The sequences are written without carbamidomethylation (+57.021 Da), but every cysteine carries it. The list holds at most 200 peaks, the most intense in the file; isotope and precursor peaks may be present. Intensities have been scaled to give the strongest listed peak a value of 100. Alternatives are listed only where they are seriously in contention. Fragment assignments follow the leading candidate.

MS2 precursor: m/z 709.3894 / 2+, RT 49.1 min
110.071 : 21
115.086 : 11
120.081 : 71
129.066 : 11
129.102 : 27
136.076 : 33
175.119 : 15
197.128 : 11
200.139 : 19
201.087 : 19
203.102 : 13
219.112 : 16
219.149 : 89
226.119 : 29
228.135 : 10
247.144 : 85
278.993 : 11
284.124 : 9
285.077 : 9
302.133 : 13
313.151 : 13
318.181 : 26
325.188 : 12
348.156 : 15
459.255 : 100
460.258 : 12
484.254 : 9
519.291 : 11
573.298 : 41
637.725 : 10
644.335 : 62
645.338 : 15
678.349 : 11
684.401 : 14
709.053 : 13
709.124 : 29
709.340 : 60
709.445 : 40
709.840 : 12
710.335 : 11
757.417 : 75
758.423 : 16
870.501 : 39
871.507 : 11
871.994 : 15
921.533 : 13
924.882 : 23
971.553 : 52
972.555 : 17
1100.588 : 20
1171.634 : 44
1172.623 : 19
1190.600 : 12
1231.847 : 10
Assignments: 120.081 is imm F, 129.066 is GA internal, 129.102 is y1-H2O, 201.087 is AE internal, 219.112 is FA internal, 219.149 is a2, 226.119 is PGA internal, 247.144 is b2, 284.124 is AET-H2O internal, 302.133 is AET internal, 313.151 is PGAS internal, 318.181 is b3, 348.156 is FAE internal, 459.255 is y5, 460.258 is y5 isotope, 573.298 is y6, 644.335 is y7, 645.338 is y7 isotope, 757.417 is y8, 758.423 is y8 isotope, 870.501 is y9, 871.507 is y9 isotope, 971.553 is y10, 972.555 is y10 isotope, 1100.588 is y11, 1171.634 is y12
Ranked matches:
#1 VFAETLLANPGASK | confident, 99%
Modified residues: none | Molecular formula: C64H104N16O20 | Calculated mass: 1416.7613 Da | Cleavages seen: 8 of 13 | Measured neutral mass: 1416.764 Da | Residues whose order the peaks leave open: V1-F2, P10-K14

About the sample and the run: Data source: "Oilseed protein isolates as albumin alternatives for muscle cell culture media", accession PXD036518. Experimental condition: organism: Brassica napus; material: rapeseed protein isolate; extract: alkaline extraction, acid precipitation, soluble at pH 7.2, ultrafiltration 3 kDa. Proteins were proteolysed with trypsin. Fragmentation was carried out by HCD, with Orbitrap Exploris 480 as the instrument.